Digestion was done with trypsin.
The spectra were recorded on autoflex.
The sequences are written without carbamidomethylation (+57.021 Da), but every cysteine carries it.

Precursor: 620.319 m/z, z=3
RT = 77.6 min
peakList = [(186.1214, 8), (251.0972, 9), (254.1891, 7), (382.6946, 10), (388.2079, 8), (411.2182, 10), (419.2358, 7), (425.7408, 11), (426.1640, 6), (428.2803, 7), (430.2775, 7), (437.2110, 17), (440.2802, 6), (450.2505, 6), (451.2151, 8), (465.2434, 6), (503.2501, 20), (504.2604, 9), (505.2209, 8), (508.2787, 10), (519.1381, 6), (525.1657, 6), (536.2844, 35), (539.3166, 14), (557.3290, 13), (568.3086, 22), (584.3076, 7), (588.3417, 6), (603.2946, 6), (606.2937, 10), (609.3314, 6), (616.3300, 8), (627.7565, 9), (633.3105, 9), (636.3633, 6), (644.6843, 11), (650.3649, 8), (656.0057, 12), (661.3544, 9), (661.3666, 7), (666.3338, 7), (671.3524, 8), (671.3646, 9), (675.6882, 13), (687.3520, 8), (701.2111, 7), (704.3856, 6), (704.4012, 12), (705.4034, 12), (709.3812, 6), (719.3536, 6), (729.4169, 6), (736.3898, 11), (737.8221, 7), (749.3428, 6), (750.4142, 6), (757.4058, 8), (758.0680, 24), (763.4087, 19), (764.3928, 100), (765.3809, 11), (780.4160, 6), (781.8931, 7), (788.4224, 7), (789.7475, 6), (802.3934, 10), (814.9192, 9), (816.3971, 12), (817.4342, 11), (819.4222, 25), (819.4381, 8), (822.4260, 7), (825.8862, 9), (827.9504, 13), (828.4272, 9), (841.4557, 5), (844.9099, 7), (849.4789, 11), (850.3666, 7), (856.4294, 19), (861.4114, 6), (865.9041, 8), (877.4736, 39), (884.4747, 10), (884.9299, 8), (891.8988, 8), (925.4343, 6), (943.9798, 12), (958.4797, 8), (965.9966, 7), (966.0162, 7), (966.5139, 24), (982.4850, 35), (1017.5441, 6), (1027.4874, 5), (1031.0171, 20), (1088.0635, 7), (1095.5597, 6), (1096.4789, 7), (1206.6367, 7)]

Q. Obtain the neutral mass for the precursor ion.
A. Evaluating 3 × (m/z − 1.00728) gives 1857.935 Da.

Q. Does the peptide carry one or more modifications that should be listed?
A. No, there is none to report.

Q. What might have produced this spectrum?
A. DLAHVVEIYDFEPALK
Confidence: 0.99

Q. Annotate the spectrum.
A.
m/z 428.2803: y4
m/z 557.3290: y5
m/z 704.4012: y6
m/z 819.4222: y7
m/z 982.4850: y8
m/z 1095.5597: y9
m/z 780.4160: y13++
m/z 437.2110: b4
m/z 536.2844: b5
m/z 764.3928: b7
m/z 382.6946: b7++
m/z 877.4736: b8
m/z 539.3166: y5-H2O
m/z 802.3934: y7-NH3
m/z 849.4789: a8
m/z 426.1640: internal YDF
m/z 465.2434: internal HVVE

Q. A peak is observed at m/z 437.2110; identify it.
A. The peak at m/z 437.2110 is the ion b4, which here means the first 4 residues (DLAH), charge 1+.

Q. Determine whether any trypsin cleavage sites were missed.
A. No site was missed.

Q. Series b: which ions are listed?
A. b4, b5, b7 and b8.